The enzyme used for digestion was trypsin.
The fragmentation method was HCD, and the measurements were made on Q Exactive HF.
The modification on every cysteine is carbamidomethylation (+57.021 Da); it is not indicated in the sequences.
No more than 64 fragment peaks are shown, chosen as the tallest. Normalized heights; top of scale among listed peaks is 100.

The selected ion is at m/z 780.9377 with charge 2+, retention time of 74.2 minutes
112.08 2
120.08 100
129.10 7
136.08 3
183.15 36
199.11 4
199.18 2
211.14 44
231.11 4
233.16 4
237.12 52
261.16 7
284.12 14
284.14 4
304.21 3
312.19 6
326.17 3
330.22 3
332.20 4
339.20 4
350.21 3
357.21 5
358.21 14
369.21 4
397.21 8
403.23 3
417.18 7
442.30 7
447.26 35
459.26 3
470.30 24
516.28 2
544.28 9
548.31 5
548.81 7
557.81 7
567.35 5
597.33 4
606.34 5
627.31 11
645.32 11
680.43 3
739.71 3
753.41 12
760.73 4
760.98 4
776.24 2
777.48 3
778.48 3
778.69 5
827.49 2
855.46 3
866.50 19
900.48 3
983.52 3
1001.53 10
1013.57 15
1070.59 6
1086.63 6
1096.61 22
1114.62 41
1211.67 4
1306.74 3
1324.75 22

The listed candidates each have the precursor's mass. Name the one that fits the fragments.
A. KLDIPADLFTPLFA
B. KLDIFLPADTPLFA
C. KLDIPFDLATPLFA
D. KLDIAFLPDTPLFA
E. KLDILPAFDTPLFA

Answer A: KLDIPADLFTPLFA.

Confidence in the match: firm
Fragment assignments: 237.12 -> y2; 350.21 -> y3; 447.26 -> y4; 548.31 -> y5; 357.21 -> b3; 470.30 -> b4; 567.35 -> b5; 753.41 -> b7; 866.50 -> b8; 1013.57 -> b9; 1114.62 -> b10; 557.81 -> b10 2+; 1211.67 -> b11; 606.34 -> b11 2+; 1324.75 -> b12; 332.20 -> y3-H2O; 339.20 -> b3-H2O; 1096.61 -> b10-H2O; 548.81 -> b10-H2O 2+; 597.33 -> b11-H2O 2+; 1306.74 -> b12-H2O; 442.30 -> a4; 1086.63 -> a10; 183.15 -> internal-IP-CO; 199.11 -> internal-TP; 211.14 -> internal-IP; 233.16 -> internal-LF-CO; 261.16 -> internal-LF; 284.12 -> internal-PAD; 312.19 -> internal-TPL; 326.17 -> internal-DIP; 358.21 -> internal-PLF; 397.21 -> internal-DIPA; 459.26 -> internal-LFTP; 544.28 -> internal-PADLF; 645.32 -> internal-PADLFT; 120.08 -> Imm-F